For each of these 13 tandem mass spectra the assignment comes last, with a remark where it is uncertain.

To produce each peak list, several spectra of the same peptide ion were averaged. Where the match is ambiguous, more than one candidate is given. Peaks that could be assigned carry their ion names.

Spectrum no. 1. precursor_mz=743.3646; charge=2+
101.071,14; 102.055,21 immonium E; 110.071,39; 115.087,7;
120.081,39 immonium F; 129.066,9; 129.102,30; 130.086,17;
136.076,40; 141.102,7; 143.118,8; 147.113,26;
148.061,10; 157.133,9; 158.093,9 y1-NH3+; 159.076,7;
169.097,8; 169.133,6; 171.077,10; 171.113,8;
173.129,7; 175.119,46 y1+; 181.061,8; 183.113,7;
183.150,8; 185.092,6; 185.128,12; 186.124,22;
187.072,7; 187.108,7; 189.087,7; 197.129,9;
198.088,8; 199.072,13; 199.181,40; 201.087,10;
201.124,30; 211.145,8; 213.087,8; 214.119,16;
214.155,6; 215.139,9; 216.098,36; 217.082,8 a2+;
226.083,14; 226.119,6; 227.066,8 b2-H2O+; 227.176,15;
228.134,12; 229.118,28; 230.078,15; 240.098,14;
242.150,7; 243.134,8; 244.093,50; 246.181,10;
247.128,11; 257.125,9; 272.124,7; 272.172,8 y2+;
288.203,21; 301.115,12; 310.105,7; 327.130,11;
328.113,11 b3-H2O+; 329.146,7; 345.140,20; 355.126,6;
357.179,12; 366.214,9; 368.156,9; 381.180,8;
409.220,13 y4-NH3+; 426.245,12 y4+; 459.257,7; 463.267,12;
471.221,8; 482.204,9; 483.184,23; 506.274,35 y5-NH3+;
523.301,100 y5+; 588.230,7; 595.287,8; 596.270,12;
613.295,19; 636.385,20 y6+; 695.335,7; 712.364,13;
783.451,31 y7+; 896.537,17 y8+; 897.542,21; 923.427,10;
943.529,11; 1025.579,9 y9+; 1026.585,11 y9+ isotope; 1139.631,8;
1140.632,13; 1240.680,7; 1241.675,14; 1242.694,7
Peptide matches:
1) N(+0.98)ETN(+0.98)ELFIPPGPR [secure]
Theoretical neutral mass: 1484.7147 Da
Explained intensity: 27%
Residues the ladder does not order: N1-N4, P10-G11

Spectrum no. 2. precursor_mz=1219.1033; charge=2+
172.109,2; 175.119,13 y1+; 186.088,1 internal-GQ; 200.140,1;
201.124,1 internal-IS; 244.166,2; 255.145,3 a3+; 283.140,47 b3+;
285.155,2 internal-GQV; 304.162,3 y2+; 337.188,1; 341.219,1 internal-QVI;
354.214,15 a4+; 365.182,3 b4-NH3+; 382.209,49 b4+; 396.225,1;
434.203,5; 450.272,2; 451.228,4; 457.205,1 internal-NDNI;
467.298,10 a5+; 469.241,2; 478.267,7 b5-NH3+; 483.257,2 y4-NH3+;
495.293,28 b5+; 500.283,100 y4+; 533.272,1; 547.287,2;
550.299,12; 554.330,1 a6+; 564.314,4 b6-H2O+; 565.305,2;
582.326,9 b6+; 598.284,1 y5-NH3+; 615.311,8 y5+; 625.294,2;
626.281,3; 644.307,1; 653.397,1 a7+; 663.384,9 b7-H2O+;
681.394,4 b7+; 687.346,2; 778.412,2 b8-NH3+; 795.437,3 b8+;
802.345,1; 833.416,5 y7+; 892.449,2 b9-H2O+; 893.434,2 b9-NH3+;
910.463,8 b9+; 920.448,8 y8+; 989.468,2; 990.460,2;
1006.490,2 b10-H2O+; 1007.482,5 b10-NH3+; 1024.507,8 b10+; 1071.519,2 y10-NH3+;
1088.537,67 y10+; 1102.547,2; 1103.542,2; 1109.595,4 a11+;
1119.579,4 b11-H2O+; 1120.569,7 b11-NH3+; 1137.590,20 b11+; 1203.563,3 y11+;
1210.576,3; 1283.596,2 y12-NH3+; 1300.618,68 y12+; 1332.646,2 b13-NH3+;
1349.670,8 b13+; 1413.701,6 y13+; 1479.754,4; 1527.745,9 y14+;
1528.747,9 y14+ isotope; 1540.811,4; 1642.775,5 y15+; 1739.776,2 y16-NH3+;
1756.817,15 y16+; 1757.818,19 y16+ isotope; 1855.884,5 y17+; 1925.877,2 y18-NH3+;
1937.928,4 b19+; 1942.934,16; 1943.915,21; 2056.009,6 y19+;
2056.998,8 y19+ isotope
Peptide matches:
1) PGQVISVNDNIPDPASFADPVER [secure]
Theoretical neutral mass: 2436.1921 Da
Explained intensity: 86%
Residues the ladder does not order: P1-Q3, P14-A15, F17-A18, P20-V21

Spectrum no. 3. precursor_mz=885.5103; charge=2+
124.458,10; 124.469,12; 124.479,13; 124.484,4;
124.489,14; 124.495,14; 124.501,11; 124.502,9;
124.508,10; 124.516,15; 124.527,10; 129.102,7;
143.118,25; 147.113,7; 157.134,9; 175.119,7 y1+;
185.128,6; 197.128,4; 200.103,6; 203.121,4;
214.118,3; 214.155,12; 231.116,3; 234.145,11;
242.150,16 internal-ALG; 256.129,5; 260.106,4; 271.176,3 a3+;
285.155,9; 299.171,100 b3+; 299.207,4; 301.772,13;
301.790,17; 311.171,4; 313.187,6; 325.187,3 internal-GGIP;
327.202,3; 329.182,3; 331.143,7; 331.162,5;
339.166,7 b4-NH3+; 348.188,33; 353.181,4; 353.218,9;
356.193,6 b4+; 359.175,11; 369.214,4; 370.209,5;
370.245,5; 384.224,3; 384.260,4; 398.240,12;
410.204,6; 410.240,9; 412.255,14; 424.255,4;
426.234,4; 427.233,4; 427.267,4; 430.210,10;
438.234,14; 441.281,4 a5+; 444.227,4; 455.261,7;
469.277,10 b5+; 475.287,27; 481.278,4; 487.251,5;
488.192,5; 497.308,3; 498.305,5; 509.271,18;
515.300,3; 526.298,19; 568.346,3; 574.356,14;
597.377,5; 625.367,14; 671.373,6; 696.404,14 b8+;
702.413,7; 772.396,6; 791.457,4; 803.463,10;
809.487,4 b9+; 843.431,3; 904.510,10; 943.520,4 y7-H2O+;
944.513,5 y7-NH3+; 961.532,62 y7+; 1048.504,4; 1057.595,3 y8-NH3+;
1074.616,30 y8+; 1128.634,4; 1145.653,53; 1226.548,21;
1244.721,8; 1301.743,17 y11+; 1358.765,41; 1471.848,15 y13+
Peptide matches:
1) NALGILGGIPRREFTR [probable]
Theoretical neutral mass: 1769.0060 Da
Explained intensity: 29%
Residues the ladder does not order: N1-L3, L6-G8, P10-T15

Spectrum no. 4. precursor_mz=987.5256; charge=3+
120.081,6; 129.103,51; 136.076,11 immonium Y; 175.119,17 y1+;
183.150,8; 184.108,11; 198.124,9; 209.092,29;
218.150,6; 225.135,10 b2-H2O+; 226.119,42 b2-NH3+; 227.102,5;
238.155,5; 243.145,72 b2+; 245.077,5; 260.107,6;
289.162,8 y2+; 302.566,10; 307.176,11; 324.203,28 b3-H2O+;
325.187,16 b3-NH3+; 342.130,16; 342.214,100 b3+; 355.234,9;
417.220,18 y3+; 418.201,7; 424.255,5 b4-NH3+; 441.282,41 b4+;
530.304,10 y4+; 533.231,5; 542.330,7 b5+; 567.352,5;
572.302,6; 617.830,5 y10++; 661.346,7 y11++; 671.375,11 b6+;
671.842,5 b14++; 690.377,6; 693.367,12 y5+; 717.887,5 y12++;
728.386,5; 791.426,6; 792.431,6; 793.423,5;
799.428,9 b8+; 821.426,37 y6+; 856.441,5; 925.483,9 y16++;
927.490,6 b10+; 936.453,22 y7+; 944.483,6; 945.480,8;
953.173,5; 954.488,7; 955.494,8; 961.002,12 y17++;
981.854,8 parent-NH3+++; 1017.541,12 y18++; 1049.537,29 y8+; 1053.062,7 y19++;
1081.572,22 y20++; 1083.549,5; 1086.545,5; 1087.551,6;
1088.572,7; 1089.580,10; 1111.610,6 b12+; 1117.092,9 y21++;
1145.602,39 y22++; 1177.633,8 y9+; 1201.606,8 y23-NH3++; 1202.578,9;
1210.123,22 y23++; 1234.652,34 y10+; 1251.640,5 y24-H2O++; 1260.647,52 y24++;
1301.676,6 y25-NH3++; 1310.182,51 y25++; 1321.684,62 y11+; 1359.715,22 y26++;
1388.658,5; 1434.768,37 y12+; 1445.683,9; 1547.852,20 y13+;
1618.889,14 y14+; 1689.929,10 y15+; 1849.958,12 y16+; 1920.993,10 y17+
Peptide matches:
1) NKVVTEGAGALAC(+57.02)AALLSGKLDQYIQNR [secure]
Theoretical neutral mass: 2959.5549 Da
Explained intensity: 75%
Residues the ladder does not order: N1-K2

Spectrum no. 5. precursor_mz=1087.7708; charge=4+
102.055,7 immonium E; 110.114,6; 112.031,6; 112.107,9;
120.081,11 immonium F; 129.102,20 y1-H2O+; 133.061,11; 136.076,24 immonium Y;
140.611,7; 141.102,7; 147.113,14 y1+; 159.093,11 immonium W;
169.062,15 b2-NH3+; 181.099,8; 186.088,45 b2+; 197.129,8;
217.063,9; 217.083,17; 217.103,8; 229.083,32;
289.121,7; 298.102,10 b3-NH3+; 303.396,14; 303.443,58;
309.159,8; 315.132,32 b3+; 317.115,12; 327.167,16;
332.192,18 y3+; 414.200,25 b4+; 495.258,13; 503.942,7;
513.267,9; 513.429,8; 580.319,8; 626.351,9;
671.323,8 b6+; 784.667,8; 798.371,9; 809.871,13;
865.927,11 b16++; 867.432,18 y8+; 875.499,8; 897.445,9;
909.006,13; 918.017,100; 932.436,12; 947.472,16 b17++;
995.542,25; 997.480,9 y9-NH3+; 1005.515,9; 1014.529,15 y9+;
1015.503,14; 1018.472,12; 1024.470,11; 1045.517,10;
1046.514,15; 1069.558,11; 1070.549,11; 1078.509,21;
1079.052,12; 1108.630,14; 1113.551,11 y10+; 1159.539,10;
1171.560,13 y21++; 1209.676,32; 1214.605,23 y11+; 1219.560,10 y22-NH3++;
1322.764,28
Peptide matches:
1) NAEVWAAGLKYDANNIYLATTYSETQN(+0.98)MTVFGNNHIANK [favoured]
2) NAEVWAAGLKYDANN(+0.98)IYLATTYSETQNMTVFGNNHIANK [outside chance]
3) NAEVWAAGLKYDAN(+0.98)NIYLATTYSETQNMTVFGNNHIANK [outside chance]
Localization is not certain.

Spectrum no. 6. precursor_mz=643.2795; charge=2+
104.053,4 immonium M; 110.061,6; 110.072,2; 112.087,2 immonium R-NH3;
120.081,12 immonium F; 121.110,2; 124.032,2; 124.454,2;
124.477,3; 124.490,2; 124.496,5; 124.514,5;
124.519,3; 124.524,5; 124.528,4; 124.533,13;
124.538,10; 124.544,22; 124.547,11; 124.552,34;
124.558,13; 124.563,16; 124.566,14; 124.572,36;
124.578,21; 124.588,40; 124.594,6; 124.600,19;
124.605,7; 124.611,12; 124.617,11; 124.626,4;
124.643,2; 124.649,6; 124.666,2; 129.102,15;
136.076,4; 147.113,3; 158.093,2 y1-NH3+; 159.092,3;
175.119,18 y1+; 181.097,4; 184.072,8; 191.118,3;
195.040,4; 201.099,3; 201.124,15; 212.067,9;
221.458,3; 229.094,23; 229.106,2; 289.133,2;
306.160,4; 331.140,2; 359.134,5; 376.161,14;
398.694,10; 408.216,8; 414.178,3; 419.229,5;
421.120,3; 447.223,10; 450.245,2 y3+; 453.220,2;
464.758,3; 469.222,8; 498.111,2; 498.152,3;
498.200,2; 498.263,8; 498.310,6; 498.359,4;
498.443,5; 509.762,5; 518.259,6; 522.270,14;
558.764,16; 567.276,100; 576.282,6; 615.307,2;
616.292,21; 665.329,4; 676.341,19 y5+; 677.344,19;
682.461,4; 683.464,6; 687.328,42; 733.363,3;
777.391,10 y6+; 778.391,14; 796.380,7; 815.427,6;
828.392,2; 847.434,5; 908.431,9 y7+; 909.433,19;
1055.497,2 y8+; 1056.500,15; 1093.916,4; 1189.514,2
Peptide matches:
1) N(+0.98)N(+0.98)FMTPEQFR [probable]
Theoretical neutral mass: 1284.5445 Da
Explained intensity: 8%
Residues the ladder does not order: P6-E7, Q8-F9

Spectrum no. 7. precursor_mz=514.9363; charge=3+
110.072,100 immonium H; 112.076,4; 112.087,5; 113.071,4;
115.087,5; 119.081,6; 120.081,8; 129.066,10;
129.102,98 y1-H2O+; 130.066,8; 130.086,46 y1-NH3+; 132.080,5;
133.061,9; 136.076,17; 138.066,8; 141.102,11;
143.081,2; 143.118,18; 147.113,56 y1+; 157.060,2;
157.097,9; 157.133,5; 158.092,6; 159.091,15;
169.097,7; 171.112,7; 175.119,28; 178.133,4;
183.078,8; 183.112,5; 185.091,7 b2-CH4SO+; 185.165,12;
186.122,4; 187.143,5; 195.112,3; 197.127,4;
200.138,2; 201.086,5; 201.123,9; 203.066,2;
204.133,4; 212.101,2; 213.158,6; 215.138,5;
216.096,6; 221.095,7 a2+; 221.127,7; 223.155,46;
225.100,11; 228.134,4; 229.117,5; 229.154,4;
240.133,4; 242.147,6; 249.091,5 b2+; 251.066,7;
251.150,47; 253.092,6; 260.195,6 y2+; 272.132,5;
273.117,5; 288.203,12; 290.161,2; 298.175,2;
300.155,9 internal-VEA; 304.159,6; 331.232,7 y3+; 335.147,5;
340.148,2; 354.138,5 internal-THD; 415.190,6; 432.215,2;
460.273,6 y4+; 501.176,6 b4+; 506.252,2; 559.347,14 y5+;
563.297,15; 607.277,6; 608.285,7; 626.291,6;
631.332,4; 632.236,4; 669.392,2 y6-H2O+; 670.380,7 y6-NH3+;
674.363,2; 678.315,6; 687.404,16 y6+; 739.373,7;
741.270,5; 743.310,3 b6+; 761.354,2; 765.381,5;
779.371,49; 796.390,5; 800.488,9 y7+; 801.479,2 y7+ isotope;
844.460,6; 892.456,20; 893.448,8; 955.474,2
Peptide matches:
1) M(+15.99)THDNKLQVEAIK [secure]
Theoretical neutral mass: 1541.7872 Da
Explained intensity: 39%
Residues the ladder does not order: M1-T2, H3-D4, N5-K6

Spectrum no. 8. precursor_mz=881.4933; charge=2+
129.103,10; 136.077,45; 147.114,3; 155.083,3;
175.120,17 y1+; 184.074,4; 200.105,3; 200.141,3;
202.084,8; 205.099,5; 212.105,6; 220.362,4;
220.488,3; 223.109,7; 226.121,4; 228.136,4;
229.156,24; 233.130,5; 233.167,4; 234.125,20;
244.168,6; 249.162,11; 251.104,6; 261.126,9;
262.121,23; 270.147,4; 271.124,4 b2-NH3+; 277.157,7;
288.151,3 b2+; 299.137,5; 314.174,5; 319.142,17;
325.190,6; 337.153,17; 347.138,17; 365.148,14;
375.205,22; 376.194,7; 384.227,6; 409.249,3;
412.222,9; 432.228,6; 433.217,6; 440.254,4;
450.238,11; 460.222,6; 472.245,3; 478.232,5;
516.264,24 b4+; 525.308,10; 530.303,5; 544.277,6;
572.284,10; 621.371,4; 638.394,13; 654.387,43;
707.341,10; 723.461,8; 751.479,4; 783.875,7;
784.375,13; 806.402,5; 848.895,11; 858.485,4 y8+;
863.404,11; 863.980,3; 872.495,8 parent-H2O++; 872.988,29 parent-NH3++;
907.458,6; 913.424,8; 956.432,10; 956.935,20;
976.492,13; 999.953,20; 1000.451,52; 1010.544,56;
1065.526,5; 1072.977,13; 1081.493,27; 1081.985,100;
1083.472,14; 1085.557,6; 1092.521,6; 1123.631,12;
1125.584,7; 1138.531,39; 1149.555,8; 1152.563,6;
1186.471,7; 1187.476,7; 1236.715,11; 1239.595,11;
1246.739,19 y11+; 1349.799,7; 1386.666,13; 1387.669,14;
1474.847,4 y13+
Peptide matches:
1) MRLDKFIAQQLGVSR [probable]
Theoretical neutral mass: 1760.9720 Da
Explained intensity: 10%
Residues the ladder does not order: M1-R2, L3-D4, K5-I7, A8-S14

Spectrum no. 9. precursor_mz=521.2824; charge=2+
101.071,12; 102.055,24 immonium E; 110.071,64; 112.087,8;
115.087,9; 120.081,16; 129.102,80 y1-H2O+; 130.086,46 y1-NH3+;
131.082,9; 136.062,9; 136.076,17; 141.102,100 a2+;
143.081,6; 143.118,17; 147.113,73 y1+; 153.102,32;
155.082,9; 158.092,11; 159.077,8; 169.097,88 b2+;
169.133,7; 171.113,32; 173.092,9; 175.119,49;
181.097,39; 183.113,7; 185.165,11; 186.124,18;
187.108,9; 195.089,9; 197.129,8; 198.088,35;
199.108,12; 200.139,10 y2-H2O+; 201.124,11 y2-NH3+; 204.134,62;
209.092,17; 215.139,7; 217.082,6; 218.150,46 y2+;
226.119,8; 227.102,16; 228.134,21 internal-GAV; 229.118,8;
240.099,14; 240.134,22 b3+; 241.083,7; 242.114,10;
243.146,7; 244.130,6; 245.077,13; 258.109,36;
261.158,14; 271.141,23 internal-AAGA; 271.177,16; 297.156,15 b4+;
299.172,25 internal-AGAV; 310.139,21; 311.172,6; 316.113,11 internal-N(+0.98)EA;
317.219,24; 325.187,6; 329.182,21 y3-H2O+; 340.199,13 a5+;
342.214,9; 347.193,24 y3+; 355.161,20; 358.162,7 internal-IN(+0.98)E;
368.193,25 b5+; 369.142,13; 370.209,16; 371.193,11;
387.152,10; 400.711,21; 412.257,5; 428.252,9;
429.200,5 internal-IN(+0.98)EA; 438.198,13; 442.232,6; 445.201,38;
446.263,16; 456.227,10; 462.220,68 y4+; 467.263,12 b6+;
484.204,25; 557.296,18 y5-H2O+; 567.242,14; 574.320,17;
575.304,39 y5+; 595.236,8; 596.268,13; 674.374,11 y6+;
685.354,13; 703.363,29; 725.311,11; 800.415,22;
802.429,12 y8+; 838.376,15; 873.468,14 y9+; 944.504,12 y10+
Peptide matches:
1) PAAGAVIN(+0.98)EAK [secure]
Theoretical neutral mass: 1040.5502 Da
Explained intensity: 43%
Residues the ladder does not order: none

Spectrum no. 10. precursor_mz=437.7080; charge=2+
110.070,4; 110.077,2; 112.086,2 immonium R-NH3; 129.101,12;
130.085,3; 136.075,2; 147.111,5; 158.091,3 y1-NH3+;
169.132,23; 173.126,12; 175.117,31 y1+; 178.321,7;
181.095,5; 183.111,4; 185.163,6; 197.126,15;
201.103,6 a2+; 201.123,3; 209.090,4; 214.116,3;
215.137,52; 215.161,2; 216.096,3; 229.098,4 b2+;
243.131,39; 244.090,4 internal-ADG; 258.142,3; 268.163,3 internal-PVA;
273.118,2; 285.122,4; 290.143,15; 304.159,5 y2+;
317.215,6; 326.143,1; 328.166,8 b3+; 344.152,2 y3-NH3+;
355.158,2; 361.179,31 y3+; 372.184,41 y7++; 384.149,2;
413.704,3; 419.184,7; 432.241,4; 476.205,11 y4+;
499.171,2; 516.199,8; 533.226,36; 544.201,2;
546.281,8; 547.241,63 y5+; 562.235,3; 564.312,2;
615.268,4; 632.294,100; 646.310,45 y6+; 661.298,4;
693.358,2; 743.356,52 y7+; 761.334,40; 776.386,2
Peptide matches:
1) MPVADGER [secure]
Theoretical neutral mass: 873.4015 Da
Explained intensity: 40%
Residues the ladder does not order: none

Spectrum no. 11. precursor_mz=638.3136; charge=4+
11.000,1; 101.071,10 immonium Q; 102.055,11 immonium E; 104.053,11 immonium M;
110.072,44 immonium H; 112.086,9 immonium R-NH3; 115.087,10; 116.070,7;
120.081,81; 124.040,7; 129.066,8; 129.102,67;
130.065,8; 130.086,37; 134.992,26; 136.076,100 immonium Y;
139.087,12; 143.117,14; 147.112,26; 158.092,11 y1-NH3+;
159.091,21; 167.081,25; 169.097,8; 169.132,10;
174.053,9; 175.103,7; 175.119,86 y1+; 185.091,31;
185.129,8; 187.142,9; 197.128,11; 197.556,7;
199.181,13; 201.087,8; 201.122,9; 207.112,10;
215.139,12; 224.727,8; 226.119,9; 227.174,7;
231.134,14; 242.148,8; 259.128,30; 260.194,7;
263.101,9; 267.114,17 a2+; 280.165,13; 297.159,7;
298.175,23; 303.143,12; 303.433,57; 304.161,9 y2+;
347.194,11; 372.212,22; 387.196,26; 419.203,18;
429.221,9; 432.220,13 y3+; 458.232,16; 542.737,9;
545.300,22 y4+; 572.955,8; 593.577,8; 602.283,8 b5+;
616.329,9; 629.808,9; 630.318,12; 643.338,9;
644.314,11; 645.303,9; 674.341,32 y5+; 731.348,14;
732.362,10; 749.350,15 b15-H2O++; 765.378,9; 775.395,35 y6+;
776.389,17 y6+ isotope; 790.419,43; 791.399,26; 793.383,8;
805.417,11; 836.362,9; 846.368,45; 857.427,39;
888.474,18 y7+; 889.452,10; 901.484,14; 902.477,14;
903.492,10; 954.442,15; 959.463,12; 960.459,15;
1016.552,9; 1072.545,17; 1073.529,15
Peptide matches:
1) MYGHLKGEVADAVSGM(+15.99)LTELQER [favoured]
2) M(+15.99)YGHLKGEVADAVSGMLTELQER [outside chance]
Localization is not certain.

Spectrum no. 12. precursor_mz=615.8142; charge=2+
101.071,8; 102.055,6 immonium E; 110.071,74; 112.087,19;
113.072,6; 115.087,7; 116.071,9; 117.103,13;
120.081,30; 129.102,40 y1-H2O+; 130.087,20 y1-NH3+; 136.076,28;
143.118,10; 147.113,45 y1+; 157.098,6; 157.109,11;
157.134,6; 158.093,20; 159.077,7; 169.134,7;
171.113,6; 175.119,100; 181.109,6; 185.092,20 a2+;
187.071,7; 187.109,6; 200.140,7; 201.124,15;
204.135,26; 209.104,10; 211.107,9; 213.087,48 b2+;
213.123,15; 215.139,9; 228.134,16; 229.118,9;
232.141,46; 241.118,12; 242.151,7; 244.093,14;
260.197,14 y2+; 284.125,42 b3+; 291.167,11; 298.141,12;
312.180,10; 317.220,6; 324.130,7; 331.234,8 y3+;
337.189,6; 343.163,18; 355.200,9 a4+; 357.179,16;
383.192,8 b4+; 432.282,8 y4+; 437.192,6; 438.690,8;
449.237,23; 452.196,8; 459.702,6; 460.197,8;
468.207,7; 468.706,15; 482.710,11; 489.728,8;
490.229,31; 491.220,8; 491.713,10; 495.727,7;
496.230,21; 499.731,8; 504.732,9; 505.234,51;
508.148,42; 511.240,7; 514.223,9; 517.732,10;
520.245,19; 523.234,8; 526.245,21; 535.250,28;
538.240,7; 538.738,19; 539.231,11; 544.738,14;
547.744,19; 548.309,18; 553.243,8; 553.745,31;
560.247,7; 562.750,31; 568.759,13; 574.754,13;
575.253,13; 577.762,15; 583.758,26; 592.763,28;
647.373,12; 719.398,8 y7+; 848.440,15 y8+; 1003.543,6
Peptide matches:
1) PDAVEATDTALK [probable]
Theoretical neutral mass: 1229.6139 Da
Explained intensity: 18%
Residues the ladder does not order: P1-D2, A6-D8

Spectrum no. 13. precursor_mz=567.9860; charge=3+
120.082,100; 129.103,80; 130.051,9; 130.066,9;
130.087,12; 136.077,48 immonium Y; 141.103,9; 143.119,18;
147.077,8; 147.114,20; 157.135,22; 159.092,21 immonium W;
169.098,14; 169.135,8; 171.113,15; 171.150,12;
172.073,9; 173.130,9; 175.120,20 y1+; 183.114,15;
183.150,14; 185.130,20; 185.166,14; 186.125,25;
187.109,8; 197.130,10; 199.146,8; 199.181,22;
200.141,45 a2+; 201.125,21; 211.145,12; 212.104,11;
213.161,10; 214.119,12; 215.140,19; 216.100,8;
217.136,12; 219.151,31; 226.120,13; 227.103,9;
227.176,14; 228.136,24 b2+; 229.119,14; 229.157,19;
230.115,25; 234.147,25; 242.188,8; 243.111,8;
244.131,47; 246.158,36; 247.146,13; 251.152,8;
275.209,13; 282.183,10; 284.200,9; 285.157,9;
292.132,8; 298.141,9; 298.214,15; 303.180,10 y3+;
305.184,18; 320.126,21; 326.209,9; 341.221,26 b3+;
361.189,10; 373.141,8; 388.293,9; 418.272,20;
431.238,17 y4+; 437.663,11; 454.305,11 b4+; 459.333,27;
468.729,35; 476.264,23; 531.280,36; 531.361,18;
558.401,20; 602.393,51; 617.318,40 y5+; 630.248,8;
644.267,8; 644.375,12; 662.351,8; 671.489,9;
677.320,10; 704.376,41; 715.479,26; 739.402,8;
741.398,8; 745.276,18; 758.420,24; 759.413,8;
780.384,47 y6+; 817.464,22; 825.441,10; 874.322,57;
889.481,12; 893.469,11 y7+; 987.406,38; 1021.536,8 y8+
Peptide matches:
1) NLLLLNQLYWQAGR [secure]
Theoretical neutral mass: 1700.9362 Da
Explained intensity: 17%
Residues the ladder does not order: N1-L2, L5-N6, A12-G13

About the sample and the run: The origin of the sample is Escherichia coli. Frag. method: HCD.